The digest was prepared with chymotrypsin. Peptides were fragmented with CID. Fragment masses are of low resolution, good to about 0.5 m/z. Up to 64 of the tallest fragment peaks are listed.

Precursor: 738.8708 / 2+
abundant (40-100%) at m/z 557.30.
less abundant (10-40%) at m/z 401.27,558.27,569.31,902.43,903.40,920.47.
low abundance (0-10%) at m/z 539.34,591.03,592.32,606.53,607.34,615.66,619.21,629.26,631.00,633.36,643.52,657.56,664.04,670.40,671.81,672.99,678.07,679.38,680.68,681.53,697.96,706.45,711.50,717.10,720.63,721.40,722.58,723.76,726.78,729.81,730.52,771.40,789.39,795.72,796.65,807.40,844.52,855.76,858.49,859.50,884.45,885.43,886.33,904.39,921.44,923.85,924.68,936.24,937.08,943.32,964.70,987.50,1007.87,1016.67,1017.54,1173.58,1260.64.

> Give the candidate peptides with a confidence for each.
{"FVNEESTIPRSPT": "99%"}

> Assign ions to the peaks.
539.34: y5-H2O, 557.30: y5, 558.27: y5 M+1, 619.21: b5, 670.40: y6, 706.45: b6, 729.81: parent-H2O^2, 771.40: y7, 789.39: b7-H2O, 807.40: b7, 858.49: y8, 859.50: y8 M+1, 902.43: b8-H2O, 920.47: b8, 921.44: b8 M+1, 987.50: y9, 1173.58: b10, 1260.64: b11

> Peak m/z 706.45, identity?
The ion at m/z 706.45 is b6, corresponding to the first 6 residues (FVNEES), charge 1+.

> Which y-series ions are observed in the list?
y5, y6, y7, y8 and y9.

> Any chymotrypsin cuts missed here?
missed=1; after F1.